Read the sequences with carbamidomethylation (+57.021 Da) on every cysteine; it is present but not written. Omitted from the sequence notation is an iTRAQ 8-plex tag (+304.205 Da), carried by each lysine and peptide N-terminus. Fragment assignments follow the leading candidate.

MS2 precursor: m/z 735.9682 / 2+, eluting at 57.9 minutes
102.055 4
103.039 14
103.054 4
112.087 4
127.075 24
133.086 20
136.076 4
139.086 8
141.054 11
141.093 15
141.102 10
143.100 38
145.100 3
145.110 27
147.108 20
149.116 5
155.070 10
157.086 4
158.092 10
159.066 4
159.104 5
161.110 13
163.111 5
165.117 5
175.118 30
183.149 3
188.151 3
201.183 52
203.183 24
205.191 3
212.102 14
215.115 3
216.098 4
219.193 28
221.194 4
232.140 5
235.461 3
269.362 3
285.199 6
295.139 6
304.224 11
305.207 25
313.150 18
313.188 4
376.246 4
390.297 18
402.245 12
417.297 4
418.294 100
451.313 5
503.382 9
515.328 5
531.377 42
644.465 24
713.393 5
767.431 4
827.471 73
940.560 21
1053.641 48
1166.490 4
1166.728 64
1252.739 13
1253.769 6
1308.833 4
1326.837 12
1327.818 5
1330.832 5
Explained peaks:
y1 +R 175.118
y2 +G 232.140
y4 +GL 402.245
y5 +L 515.328
y8 +PNT 827.471
y9 +L 940.560
y10 +L 1053.641
b1 +L 418.294
b2 +L 531.377
b3 +L 644.465
y1-NH3 158.092
y2-NH3 215.115
y7-NH3 713.393
a1 390.297
a2 503.382
int. PN 212.102
int. NT 216.098
int. PNT-H2O 295.139
int. PNT 313.150
R-NH3 immonium 112.087
Best match: LLLPNTLGLGR
Chance of being right: 0.99
Chemical formula: C60[13C]7H119N18[15N]O17
Theoretical neutral mass: 1469.9237 Da
Error: -1.2 ppm
Bond coverage: 7 of 10
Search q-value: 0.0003
From protein: Heat shock protein 27 (Hsp27, P02518)
Residues: 44-54
Taxon: Drosophila melanogaster
Neutral mass: 1469.922 Da
Order taken from the database: P4-T6, G8-L9

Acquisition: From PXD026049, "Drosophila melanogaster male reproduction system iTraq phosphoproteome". This sample is of Drosophila melanogaster origin. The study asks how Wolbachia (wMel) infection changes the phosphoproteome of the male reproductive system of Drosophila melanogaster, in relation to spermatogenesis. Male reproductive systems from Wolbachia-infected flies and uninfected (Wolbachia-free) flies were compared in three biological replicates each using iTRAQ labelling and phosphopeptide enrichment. Conditions of this sample: material: male reproductive system (testis, accessory gland, ejaculatory duct, ejaculatory bulb); extract: TiO2 phosphopeptide enrichment; mixed conditions: Wolbachia wMel-infected and uninfected males, 3 replicates each. Cleaved with trypsin. The fragmentation method was HCD, and the measurements were made on Q Exactive HF.